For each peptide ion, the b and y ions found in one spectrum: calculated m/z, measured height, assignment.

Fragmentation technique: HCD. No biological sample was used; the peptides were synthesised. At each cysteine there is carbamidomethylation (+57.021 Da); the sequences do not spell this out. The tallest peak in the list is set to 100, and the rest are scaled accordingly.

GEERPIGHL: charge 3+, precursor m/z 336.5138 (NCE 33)
> 132.102(35) (y1)
> 187.071(47) (b2)
> 268.663(20) (y5++)
> 269.161(100) (y2)
> 326.182(100) (y3)
> 346.714(29) (y6++)
> 370.190(3) (b7++)
> 411.235(42) (y7++)
> 439.266(30) (y4)
> 472.215(13) (b4)
> 475.756(5) (y8++)
> 536.319(34) (y5)
> 682.352(58) (b6)
> 739.373(7) (b7)

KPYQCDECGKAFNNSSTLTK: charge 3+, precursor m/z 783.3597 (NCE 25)
> 147.113(48) (y1)
> 226.155(63) (b2)
> 248.160(65) (y2)
> 361.245(18) (y3)
> 633.766(67) (b10++)
> 636.356(24) (y6)
> 669.284(100) (b11++)
> 714.351(20) (y13++)
> 742.818(76) (b12++)
> 750.399(37) (y7)
> 778.872(92) (y14++)
> 792.334(62) (b6)
> 799.840(27) (b13++)
> 864.442(50) (y8)
> 921.377(26) (b7)
> 980.430(31) (y17++)
> 994.417(25) (b17++)
> 1011.511(74) (y9)
> 1050.959(44) (b18++)
> 1061.962(75) (y18++)
> 1081.408(19) (b8)
> 1082.548(56) (y10)
> 1101.483(28) (b19++)
> 1110.488(89) (y19++)
> 1138.429(28) (b9)
> 1266.524(20) (b10)

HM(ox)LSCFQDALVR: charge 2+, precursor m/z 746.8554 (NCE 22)
> 175.119(13) (y1)
> 274.187(5) (y2)
> 285.102(67) (b2)
> 387.271(3) (y3)
> 398.186(16) (b3)
> 458.309(34) (y4)
> 485.218(7) (b4)
> 553.723(2) (b9++)
> 573.336(7) (y5)
> 645.248(5) (b5)
> 678.326(68) (y11++)
> 792.317(3) (b6)
> 848.462(12) (y7)
> 920.375(2) (b7)
> 1008.493(11) (y8)
> 1035.402(24) (b8)
> 1095.525(43) (y9)
> 1106.439(2) (b9)
> 1208.609(100) (y10)
> 1219.523(2) (b10)
> 1355.645(21) (y11)

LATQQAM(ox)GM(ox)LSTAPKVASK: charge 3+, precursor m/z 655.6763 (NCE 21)
> 185.128(29) (b2)
> 286.176(16) (b3)
> 414.235(10) (b4)
> 501.303(5) (y10++)
> 542.293(22) (b5)
> 603.332(20) (y12++)
> 613.330(8) (b6)
> 629.398(14) (y6)
> 676.849(33) (y13++)
> 712.368(82) (y14++)
> 776.397(100) (y15++)
> 840.426(43) (y16++)
> 888.515(9) (y9)
> 890.950(70) (y17++)
> 926.469(11) (y18++)

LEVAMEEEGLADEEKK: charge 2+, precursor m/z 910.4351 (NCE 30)
> 147.113(7) (y1)
> 243.134(100) (b2)
> 275.208(15) (y2)
> 342.202(48) (b3)
> 404.250(7) (y3)
> 413.239(31) (b4)
> 533.293(17) (y4)
> 544.280(7) (b5)
> 638.799(3) (y11++)
> 648.320(15) (y5)
> 673.323(7) (b6)
> 704.319(12) (y12++)
> 719.357(24) (y6)
> 739.838(24) (y13++)
> 789.372(34) (y14++)
> 802.365(4) (b7)
> 832.441(10) (y7)
> 853.893(7) (y15++)
> 889.463(45) (y8)
> 931.408(3) (b8)
> 988.429(2) (b9)
> 1018.505(31) (y9)
> 1147.548(37) (y10)
> 1276.590(49) (y11)
> 1407.631(41) (y12)
> 1478.668(36) (y13)
> 1577.736(11) (y14)

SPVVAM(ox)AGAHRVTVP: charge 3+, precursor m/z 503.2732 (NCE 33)
> 116.071(100) (y1)
> 185.092(46) (b2)
> 215.139(10) (y2)
> 284.160(36) (b3)
> 354.711(1) (y6++)
> 383.229(11) (b4)
> 418.741(1) (y8++)
> 454.259(8) (y9++)
> 454.266(8) (b5)
> 527.777(6) (y10++)
> 547.282(8) (b11++)
> 563.295(24) (y11++)
> 571.356(6) (y5)
> 596.816(6) (b12++)
> 601.301(2) (b6)
> 612.830(25) (y12++)
> 647.340(10) (b13++)
> 662.364(14) (y13++)
> 672.339(1) (b7)
> 696.874(2) (b14++)
> 708.415(9) (y6)
> 710.890(2) (y14++)
> 729.360(1) (b8)
> 779.452(3) (y7)
> 836.474(10) (y8)
> 907.511(11) (y9)
> 1054.546(2) (y10)
> 1125.583(3) (y11)

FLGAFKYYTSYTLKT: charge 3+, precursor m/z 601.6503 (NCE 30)
> 120.066(12) (y1)
> 231.650(1) (y4++)
> 248.160(74) (y2)
> 261.160(75) (b2)
> 313.181(2) (y5++)
> 318.181(21) (b3)
> 356.697(1) (y6++)
> 361.245(16) (y3)
> 389.218(8) (b4)
> 407.221(1) (y7++)
> 462.292(22) (y4)
> 536.287(3) (b5)
> 546.282(1) (b9++)
> 625.356(16) (y5)
> 634.332(14) (y10++)
> 664.382(2) (b6)
> 707.866(13) (y11++)
> 712.388(22) (y6)
> 771.896(100) (y13++)
> 813.435(22) (y7)
> 827.445(7) (b7)
> 828.438(23) (y14++)
> 976.499(22) (y8)
> 990.508(3) (b8)
> 1091.556(1) (b9)
> 1139.562(33) (y9)
> 1178.588(2) (b10)
> 1267.657(8) (y10)
> 1414.725(1) (y11)